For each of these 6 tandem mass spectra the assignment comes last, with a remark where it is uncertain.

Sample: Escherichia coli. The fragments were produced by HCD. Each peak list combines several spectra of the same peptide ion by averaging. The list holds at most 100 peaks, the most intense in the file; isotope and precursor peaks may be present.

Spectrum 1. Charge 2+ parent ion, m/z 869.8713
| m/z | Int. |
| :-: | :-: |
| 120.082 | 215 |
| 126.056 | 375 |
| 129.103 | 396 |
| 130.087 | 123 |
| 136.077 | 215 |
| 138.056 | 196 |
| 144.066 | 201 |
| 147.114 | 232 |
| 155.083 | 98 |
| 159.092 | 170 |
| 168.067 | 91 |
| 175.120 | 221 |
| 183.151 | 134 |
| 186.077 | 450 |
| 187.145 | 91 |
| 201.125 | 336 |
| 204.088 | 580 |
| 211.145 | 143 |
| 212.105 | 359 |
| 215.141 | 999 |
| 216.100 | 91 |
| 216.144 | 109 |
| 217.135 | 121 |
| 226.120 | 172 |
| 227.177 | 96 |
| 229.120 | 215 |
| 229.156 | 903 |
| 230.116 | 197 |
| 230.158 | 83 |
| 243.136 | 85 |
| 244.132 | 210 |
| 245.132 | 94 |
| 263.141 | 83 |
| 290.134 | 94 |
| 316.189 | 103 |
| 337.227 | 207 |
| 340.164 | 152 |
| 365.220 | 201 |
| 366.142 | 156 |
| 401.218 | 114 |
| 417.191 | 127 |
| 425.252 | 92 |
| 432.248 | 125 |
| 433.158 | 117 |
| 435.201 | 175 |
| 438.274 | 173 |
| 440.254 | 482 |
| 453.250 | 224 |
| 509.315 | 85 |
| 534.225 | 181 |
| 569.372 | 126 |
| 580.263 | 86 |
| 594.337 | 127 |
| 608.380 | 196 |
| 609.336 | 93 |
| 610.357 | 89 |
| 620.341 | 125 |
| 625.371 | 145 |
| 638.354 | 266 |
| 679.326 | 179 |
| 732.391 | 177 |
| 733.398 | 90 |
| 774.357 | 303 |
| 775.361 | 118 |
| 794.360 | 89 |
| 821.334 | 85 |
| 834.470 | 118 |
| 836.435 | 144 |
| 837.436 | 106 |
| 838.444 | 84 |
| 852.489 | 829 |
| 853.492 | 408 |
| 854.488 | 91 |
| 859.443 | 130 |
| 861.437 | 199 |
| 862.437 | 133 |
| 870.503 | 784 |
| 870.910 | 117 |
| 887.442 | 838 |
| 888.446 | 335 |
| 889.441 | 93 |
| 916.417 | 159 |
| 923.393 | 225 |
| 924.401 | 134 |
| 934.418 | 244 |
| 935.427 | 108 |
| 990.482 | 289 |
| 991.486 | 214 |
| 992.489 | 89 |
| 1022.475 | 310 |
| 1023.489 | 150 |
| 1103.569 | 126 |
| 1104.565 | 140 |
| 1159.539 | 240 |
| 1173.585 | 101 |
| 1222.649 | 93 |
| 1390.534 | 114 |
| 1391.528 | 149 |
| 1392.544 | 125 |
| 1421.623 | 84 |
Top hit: MWDFHVEDFMPER - 0.90
Calculated mass: 1737.7279 Da | From protein: Alpha-2-macroglobulin (yfhM, P76578) | Species: Escherichia coli | Order taken from the database: M1-W2, F9-M10, P11-E12
Interpreted peaks: immonium F (120.082), immonium W (159.092), y1 (175.120), a2 (290.134), y3 (401.218), b3 (433.158), y9²⁺ (580.263), y5 (679.326), y6 (794.360), y7 (923.393), y7 M+1 (924.401), y8 (1022.475), y8 M+1 (1023.489), y9 (1159.539), y11 (1421.623)

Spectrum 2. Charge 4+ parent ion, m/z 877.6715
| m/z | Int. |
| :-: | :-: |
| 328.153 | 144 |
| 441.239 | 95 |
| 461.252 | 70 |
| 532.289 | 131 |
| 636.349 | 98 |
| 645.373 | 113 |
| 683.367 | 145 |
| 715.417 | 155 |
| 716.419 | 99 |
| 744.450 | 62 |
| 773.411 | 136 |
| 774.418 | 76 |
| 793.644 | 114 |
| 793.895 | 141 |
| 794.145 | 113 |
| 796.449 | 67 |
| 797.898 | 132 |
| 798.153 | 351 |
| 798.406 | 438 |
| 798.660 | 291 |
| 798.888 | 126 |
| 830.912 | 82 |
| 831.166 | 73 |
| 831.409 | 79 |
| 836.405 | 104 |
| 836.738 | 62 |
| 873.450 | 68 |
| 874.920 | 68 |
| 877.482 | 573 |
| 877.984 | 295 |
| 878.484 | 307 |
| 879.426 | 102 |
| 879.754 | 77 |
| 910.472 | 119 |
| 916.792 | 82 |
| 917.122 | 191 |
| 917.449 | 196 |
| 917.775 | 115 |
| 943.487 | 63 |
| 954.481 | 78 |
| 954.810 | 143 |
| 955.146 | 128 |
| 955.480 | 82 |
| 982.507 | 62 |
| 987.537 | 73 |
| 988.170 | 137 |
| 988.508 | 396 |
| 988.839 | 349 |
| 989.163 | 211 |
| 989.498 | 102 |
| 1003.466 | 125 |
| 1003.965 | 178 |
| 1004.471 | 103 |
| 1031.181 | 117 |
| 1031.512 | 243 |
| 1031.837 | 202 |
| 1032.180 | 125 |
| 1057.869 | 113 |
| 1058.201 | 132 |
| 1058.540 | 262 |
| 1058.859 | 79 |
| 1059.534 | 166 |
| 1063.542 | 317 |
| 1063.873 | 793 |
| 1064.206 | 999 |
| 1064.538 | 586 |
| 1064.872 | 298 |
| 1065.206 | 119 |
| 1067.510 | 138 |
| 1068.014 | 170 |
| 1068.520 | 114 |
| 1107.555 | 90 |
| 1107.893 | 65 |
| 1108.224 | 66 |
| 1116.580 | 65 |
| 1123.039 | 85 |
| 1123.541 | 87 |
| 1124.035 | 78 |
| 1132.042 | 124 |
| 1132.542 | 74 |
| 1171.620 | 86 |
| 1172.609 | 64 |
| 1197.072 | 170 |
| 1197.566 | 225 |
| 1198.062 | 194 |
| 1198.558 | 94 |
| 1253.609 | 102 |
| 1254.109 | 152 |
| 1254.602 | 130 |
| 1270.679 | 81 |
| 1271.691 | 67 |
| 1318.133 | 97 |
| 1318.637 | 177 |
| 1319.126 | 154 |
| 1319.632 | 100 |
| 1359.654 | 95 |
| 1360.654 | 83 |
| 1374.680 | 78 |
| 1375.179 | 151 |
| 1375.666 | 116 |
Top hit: GEMPETLLEIMQKEQCDLLVCGHHHSFINR - 0.60
Interpreted peaks: y4-NH3 (532.289), y5 (636.349), y6 (773.411), y6 M+1 (774.418), y27⁴⁺ (798.406), y27⁴⁺ M+1 (798.660), y28⁴⁺ (831.166), y28⁴⁺ M+1 (831.409), b15²⁺ (879.426), y7 (910.472), b24-NH3²⁺ (1359.654)

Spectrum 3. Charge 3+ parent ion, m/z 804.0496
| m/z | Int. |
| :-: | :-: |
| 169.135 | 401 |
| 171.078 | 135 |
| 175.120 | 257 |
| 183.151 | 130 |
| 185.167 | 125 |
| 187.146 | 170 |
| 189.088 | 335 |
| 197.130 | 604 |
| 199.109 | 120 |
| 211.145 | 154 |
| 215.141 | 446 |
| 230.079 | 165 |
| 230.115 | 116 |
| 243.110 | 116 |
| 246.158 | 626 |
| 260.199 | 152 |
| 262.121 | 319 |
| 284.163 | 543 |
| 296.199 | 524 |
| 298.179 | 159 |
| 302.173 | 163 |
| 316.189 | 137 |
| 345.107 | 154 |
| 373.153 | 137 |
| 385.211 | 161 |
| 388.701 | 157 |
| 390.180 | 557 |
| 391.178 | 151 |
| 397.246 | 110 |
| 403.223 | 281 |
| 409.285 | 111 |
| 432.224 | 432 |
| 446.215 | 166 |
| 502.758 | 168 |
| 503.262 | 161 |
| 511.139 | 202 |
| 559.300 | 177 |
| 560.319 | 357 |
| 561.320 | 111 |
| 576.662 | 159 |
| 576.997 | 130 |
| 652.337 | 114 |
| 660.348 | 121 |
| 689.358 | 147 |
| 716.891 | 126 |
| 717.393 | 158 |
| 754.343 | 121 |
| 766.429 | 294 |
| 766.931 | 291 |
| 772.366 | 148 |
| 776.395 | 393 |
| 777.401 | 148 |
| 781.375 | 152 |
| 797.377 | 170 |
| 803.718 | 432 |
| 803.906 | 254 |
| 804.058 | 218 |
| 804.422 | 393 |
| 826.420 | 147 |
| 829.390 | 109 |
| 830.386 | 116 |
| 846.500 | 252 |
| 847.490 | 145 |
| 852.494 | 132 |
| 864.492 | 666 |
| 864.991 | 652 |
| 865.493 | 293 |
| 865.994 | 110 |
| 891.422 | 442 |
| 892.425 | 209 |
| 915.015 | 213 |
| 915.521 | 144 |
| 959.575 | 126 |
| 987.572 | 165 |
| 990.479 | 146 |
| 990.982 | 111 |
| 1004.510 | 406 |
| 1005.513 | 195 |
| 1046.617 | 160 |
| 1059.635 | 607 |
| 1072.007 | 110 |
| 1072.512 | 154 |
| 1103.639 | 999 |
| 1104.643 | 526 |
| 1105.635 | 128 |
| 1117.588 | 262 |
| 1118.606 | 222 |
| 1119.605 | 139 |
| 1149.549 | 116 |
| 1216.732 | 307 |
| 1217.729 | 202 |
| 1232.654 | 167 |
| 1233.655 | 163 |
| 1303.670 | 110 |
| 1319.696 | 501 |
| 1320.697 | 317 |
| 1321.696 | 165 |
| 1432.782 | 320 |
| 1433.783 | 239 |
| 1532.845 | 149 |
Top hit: [Methylthio]-AANDDLLNSFWLLDSEKGEAR - 0.99
Calculated mass: 2409.1271 Da | From protein: Autonomous glycyl radical cofactor (grcA, P68066) | Species: Escherichia coli | Order taken from the database: A1-L7, N8-F10, G18-E19
Interpreted peaks: y1 (175.120), y2 (246.158), int. NDD (345.107), y7²⁺ (388.701), y4 (432.224), y8²⁺ (446.215), y9²⁺ (502.758), y9²⁺ M+1 (503.262), y10²⁺ (559.300), y5 (560.319), y5 M+1 (561.320), y11²⁺ (652.337), y6 (689.358), y7 (776.395), y7 M+1 (777.401), prec³⁺ (804.058), y14²⁺ (826.420), y8 (891.422), y8 M+1 (892.425), y9 (1004.510), y9 M+1 (1005.513), y10 (1117.588), y10 M+1 (1118.606), y10 M+2 (1119.605), y11 (1303.670)

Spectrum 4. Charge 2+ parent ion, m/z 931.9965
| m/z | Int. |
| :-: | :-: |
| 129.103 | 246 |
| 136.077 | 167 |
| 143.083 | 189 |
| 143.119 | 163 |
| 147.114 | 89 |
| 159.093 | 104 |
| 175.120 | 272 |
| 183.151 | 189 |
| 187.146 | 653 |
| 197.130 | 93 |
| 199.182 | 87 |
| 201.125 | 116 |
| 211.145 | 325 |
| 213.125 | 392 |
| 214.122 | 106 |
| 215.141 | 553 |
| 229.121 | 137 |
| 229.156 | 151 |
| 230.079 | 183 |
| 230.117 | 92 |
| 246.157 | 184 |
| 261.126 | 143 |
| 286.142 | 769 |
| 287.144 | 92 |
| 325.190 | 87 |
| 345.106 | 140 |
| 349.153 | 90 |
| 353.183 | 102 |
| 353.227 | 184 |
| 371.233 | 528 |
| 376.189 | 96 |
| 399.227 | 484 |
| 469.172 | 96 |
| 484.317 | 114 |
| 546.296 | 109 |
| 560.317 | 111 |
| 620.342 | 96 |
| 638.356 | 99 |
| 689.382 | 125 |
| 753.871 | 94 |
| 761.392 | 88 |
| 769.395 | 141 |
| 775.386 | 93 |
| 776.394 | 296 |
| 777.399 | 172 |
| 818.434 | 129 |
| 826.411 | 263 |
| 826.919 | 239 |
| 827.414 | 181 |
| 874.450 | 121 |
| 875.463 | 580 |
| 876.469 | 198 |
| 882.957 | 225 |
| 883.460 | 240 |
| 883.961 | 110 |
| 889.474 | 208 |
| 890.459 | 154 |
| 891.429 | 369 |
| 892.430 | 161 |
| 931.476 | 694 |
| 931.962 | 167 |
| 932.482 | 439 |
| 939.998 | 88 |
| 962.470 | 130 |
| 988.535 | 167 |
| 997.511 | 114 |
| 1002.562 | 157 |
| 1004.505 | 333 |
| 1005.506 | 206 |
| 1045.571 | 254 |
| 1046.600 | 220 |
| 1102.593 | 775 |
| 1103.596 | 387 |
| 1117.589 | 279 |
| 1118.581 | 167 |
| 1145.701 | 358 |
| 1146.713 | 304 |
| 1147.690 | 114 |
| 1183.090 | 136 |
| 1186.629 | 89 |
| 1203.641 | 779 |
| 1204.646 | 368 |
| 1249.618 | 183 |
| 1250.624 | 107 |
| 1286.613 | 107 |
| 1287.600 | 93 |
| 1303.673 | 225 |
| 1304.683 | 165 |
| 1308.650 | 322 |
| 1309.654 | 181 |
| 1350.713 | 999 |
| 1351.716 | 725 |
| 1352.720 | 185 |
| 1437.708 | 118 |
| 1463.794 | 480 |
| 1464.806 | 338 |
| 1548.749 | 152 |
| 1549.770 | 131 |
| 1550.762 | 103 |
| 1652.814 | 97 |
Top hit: LDGIIF[Deamidated]TGGIGENSSLIR - 0.99
Calculated mass: 1861.9785 Da | From protein: Propionate kinase (tdcD, P11868) | Species: Escherichia coli | Order taken from the database: L1-D2, I5-F6, E12-I17
Interpreted peaks: y1 (175.120), a2 (201.125), b2 (229.121), b3 (286.142), b3 M+1 (287.144), a4 (371.233), b4 (399.227), b8 (818.434), b9 (875.463), b9 M+1 (876.469), b10 (988.535), b11 (1045.571), y11 (1102.593), y11 M+1 (1103.596), y12 (1203.641), y12 M+1 (1204.646)

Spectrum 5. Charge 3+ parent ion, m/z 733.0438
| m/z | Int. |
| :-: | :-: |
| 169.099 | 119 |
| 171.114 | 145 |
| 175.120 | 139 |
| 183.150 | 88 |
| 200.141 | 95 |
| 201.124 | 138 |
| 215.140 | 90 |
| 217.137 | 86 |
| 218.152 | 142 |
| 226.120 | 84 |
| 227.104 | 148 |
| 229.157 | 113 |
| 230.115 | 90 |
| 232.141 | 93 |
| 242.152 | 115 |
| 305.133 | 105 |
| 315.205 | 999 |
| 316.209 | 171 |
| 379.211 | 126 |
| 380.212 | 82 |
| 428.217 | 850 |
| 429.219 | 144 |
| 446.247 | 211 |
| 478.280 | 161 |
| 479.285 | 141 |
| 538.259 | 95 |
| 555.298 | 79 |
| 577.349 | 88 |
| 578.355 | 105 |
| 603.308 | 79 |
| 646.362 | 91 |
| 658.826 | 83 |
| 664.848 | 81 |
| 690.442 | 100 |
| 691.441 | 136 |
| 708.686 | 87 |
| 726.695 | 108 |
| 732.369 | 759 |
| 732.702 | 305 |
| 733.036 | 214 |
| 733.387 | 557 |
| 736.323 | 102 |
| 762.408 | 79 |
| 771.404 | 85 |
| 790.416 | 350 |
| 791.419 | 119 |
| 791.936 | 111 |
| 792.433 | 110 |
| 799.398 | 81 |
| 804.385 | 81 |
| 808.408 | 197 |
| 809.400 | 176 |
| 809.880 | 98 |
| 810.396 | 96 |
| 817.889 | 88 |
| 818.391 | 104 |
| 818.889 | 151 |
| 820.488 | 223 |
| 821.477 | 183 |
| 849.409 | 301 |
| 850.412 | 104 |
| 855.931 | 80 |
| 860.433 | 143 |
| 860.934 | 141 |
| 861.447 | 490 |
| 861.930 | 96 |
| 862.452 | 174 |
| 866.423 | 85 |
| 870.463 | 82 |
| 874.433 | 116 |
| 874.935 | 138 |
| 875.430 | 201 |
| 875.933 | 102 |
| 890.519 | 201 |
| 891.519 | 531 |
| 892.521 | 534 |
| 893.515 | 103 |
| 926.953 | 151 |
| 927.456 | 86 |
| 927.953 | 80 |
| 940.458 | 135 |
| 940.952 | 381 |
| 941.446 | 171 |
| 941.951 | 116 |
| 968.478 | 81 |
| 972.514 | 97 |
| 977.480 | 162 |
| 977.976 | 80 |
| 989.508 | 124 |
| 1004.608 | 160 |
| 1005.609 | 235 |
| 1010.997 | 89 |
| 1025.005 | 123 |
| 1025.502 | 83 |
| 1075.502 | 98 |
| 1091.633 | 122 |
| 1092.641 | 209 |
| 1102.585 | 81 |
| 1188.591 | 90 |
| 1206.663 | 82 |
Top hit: AGLNEINLPE[Carboxy]LQAGSSIMPAK - 0.80; AGLNE[Carboxy]INLPELQAGSSIMPAK - 0.15
From protein: Aspartate ammonia-lyase (aspA, P0AC38) | Species: Escherichia coli
Interpreted peaks (best match): y2-H2O (200.141), y2-NH3 (201.124), y2 (218.152), b3 (242.152), y3 (315.205), y3 M+1 (316.209), int. SIMP (429.219), y4 (446.247), y6 (646.362), prec³⁺ (733.036), y8 (790.416), y8 M+1 (791.419), y8 M+2 (792.433), b8-NH3 (808.408), b8-NH3 M+1 (809.400), b8-NH3 M+2 (810.396), y9 (861.447), y9 M+1 (862.452), y10 (989.508), y11 (1102.585)

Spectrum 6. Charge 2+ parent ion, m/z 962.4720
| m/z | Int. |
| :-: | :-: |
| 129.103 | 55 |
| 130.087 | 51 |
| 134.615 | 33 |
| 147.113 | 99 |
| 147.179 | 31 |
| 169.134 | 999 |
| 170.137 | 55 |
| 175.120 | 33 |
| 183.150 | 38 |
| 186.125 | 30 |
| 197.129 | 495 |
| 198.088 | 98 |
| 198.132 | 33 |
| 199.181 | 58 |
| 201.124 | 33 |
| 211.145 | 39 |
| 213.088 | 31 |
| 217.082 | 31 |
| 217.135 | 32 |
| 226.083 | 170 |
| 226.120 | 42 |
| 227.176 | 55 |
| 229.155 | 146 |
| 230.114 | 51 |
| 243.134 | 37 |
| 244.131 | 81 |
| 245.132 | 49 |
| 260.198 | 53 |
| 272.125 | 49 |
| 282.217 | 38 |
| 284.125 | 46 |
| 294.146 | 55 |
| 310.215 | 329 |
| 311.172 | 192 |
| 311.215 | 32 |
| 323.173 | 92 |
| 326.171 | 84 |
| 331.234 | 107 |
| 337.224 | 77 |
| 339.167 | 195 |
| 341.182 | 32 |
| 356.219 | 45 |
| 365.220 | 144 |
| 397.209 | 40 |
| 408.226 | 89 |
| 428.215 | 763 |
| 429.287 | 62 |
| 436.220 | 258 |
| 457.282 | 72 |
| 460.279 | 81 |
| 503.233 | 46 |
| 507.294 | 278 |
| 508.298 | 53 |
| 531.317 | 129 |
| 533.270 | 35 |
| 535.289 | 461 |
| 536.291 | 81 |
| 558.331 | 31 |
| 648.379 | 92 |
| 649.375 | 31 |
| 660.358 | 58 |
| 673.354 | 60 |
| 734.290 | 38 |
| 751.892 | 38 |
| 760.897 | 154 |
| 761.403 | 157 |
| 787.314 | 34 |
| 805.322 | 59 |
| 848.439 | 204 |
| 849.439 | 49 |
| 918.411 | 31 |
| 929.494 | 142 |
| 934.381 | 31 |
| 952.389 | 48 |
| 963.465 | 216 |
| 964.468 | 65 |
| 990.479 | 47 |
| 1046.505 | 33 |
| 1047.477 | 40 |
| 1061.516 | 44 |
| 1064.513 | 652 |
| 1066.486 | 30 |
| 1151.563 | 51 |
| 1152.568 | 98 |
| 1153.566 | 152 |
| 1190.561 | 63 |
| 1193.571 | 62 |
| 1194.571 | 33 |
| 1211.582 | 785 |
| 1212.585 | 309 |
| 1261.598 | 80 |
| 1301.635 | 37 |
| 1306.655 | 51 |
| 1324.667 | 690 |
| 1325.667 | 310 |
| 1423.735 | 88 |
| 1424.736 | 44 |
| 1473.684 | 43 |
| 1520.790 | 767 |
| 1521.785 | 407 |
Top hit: QNIPM[Oxidation]LFTDSTEAEAIK - 0.99
Calculated mass: 1922.9295 Da | From protein: UDP-glucose 6-dehydrogenase (ugd, P76373) | Species: Escherichia coli | Order taken from the database: Q1-M5, T8-D9
Interpreted peaks: y1-H2O (129.103), y1-NH3 (130.087), y1 (147.113), b2-NH3 (226.083), y2 (260.198), int. AEA (272.125), y3 (331.234), b3-NH3 (339.167), b4-NH3 (436.220), y4 (460.279), y5 (531.317), b5-CH4SO (536.291), b6-CH4SO (649.375), y6 (660.358), y7 (761.403), y8 (848.439), y8 M+1 (849.439), y10-H2O (1046.505), y10 (1064.513), y11-H2O (1193.571), y11-H2O M+1 (1194.571), y11 (1211.582), y11 M+1 (1212.585), y12-H2O (1306.655), y12 (1324.667), y12 M+1 (1325.667)